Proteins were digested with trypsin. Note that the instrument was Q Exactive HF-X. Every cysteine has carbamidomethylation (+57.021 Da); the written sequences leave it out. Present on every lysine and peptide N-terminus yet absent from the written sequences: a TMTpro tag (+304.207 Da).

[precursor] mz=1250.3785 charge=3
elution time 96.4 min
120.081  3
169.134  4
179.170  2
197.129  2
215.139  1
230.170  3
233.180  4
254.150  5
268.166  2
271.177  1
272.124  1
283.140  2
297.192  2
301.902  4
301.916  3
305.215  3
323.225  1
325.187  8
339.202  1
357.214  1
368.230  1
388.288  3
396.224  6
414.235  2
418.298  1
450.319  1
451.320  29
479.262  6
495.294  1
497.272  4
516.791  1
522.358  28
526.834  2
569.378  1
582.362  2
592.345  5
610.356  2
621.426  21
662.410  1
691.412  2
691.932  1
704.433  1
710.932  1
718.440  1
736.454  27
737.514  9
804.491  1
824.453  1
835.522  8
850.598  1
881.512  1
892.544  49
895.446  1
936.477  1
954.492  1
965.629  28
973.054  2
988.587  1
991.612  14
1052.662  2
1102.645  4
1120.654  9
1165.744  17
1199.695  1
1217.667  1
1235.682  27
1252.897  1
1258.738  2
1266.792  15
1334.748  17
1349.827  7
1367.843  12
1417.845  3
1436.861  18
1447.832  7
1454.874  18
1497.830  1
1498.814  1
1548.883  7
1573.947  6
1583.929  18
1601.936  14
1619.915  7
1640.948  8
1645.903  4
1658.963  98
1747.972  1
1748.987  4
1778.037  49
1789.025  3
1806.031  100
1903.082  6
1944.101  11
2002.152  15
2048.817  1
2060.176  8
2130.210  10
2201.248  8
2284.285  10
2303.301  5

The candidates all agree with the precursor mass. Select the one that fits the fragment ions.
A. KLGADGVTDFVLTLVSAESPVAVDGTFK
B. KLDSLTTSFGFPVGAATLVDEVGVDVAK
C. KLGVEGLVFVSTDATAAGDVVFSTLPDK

B, i.e. KLDSLTTSFGFPVGAATLVDEVGVDVAK.

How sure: 99%
Interpreted peaks: 120.081 [F immonium], 169.134 [internal PV-CO], 197.129 [internal PV], 215.139 [internal LT], 254.150 [internal PVG], 272.124 [internal GVD], 305.215 [cleaved tag], 325.187 [internal PVGA], 357.214 [internal AATL], 396.224 [internal PVGAA], 451.320 [y1], 497.272 [internal PVGAAT], 522.358 [y2], 526.834 [b4 2+], 621.426 [y3], 718.440 [y4-H2O], 736.454 [y4], 737.514 [b1], 835.522 [y5], 850.598 [b2], 892.544 [y6], 965.629 [b3], 991.612 [y7], 1052.662 [b4], 1102.645 [y8-H2O], 1120.654 [y8], 1165.744 [b5], 1217.667 [y9-H2O], 1235.682 [y9], 1266.792 [b6], 1334.748 [y10], 1349.827 [b7-H2O], 1367.843 [b7], 1436.861 [b8-H2O], 1447.832 [y11], 1454.874 [b8], 1548.883 [y12], 1573.947 [a9], 1583.929 [b9-H2O], 1601.936 [b9], 1619.915 [y13], 1640.948 [b10-H2O], 1658.963 [b10], 1747.972 [y15], 1778.037 [a11], 1806.031 [b11], 1903.082 [b12], 1944.101 [y17], 2002.152 [b13], 2130.210 [b15], 2201.248 [b16], 2284.285 [b17-H2O]